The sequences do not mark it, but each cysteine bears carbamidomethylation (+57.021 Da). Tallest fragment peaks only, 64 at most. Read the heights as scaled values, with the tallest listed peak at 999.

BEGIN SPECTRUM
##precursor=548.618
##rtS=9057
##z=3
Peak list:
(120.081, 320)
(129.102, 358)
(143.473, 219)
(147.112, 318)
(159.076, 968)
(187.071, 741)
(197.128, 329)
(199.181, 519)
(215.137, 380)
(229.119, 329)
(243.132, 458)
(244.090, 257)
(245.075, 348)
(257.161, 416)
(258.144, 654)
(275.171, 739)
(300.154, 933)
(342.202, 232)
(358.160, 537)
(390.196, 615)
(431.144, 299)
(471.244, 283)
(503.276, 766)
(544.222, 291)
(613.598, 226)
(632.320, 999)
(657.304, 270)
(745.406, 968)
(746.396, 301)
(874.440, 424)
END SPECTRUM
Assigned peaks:
147.112 → y1 +K
275.171 → y2 +Q
390.196 → y3 +D
503.276 → y4 +L
632.320 → y5 +E
745.406 → y6 +L
874.440 → y7 +E
187.071 → b2 +DA
300.154 → b3 +L
657.304 → b6 +IDE
129.102 → y1-H2O
257.161 → y2-H2O
258.144 → y2-NH3
159.076 → a2
215.137 → int(EL-CO)
243.132 → int(EL)
244.090 → int(DQ)
245.075 → int(DE)
342.202 → int(LID)
358.160 → int(IDE)
471.244 → int(LIDE)
Proposed sequence: DALIDELELELDQK, 0.99
PTMs: none; Chemical formula: C71H118N16O28; Monoisotopic mass: 1642.8301 Da; Backbone bonds with an ion: 10 of 13; Protein's organism: Homo sapiens

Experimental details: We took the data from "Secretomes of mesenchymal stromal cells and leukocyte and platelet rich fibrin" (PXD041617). Species sampled: Homo sapiens. The study compares the secreted proteome of human bone marrow mesenchymal stromal cells with that of leukocyte- and platelet-rich fibrin, an established growth-factor therapy, in the context of wound healing and regeneration. Conditioned media from three donors per group were analysed by label-free quantitative proteomics, with an additional pooled sample per group. Experimental condition: material: L-PRF conditioned medium; extract: conditioned medium, 3 kDa ultrafiltration. Digestion enzyme: trypsin. The spectra come from LTQ Orbitrap Elite, and fragmentation was by HCD.